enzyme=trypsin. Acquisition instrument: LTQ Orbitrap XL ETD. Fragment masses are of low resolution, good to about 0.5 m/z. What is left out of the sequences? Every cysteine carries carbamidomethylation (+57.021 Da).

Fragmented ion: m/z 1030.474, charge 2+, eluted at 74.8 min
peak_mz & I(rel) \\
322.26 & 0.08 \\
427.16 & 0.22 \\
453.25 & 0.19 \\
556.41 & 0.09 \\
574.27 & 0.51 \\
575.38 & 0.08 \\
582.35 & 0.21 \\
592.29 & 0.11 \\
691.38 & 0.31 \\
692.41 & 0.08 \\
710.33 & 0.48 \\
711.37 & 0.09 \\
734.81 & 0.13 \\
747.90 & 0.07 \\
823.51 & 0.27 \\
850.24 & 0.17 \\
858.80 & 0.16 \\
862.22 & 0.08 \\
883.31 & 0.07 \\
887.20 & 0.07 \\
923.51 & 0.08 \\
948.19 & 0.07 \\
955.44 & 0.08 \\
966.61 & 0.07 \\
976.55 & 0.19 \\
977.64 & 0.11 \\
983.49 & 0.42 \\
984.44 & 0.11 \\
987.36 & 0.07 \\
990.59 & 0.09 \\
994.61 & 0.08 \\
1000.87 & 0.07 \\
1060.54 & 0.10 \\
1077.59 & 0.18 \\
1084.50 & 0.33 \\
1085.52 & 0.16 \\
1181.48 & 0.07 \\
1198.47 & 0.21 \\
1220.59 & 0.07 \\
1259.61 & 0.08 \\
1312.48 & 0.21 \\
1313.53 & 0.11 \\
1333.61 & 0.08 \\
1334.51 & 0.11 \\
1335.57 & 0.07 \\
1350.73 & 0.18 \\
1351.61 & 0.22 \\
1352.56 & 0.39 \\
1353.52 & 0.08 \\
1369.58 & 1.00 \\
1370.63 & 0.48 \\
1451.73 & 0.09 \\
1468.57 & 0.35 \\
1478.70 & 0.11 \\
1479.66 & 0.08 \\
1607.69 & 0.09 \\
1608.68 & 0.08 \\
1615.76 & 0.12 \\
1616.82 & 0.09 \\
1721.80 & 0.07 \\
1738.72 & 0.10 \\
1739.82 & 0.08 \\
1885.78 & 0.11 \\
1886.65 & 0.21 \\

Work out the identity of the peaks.
y2 +FR (322.26), y3 +M (453.25), y4 +E (582.35), y5 +Q (710.33), y6 +I (823.51), y7 +C (983.49), y8 +T (1084.50), y9 +N (1198.47), y10 +N (1312.48), y11 +G (1369.58), y12 +V (1468.57), y12²⁺ (734.81), y13 +F (1615.76), y14²⁺ +T (858.80), b5 (592.29), b6 +V (691.38), b8 +GN (862.22), b9 +N (976.55), b10 +T (1077.59), b12 +CI (1350.73), b13 +Q (1478.70), b14 +E (1607.69), b15 +M (1738.72), b16 +F (1885.78), y7-NH3 (966.61), y9-NH3 (1181.48), y11-H2O (1351.61), y11-NH3 (1352.56), y12-NH3 (1451.73), b4-H2O (427.16), b5-H2O (574.27), b10-NH3 (1060.54), b11-NH3 (1220.59), b12-NH3 (1333.61), b15-NH3 (1721.80), b5-H2O iso1 (575.38), b6 iso1 (692.41), y5 iso1 (711.37), b9 iso1 (977.64), y7 iso1 (984.44), y8 iso1 (1085.52), y10 iso1 (1313.53), y11-NH3 iso1 (1353.52), y11 iso1 (1370.63), b13 iso1 (1479.66), b14 iso1 (1608.68), y13 iso1 (1616.82), b15 iso1 (1739.82)

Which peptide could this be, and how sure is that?
[Acetyl]-MAVTFVGNNTCIQEMFR - 0.90

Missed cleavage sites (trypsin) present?
Zero.

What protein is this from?
Tubulin beta chain (P08562), residues 363 to 379; the same sequence is also encoded elsewhere (other genes: 9).